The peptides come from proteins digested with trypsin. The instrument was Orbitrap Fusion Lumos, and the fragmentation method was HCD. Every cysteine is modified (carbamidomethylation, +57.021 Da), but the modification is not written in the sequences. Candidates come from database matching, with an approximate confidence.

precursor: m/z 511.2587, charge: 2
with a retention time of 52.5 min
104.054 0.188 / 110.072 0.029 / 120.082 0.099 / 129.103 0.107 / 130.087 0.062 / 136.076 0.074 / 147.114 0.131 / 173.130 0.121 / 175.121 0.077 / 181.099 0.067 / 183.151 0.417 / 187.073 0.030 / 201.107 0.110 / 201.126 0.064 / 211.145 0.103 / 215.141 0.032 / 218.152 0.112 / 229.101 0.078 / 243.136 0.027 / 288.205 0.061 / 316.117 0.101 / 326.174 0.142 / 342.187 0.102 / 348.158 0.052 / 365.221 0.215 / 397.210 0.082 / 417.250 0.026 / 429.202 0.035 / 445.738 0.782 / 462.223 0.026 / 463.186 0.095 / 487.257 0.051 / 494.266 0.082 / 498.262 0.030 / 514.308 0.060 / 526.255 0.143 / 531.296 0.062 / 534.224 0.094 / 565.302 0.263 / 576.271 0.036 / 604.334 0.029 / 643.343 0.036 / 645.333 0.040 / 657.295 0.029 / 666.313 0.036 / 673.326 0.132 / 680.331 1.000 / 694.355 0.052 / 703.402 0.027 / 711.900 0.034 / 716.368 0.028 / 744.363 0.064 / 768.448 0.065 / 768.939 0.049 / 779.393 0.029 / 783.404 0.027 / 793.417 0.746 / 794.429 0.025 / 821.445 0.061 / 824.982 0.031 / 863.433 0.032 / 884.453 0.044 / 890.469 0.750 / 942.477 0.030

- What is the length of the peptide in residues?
  9 residues long.

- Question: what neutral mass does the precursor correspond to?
  M = (m/z − 1.00728) × 2 = 1020.503 Da.

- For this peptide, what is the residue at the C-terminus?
  Lysine, written K.

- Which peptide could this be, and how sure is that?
  - MPIDAEFAK	secure

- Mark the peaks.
  * 104.054 = imm(M)
* 120.082 = imm(F)
* 129.103 = y1-H2O+
* 130.087 = y1-NH3+
* 147.114 = y1+
* 183.151 = int. PI-CO
* 187.073 = int. DA
* 201.107 = a2+
* 201.126 = y2-NH3+
* 211.145 = int. PI
* 218.152 = y2+
* 229.101 = b2+
* 316.117 = int. DAE
* 326.174 = int. PID
* 342.187 = b3+
* 348.158 = int. AEF
* 365.221 = y3+
* 397.210 = y7++
* 429.202 = int. IDAE
* 445.738 = y8++
* 463.186 = int. DAEF
* 494.266 = y4+
* 526.255 = int. PIDAE
* 565.302 = y5+
* 657.295 = b6+
* 673.326 = int. PIDAEF
* 680.331 = y6+
* 793.417 = y7+
* 890.469 = y8+

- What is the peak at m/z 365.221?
  m/z: 365.221 | Ion: y3+ | Description: the last 3 residues (FAK), charge 1+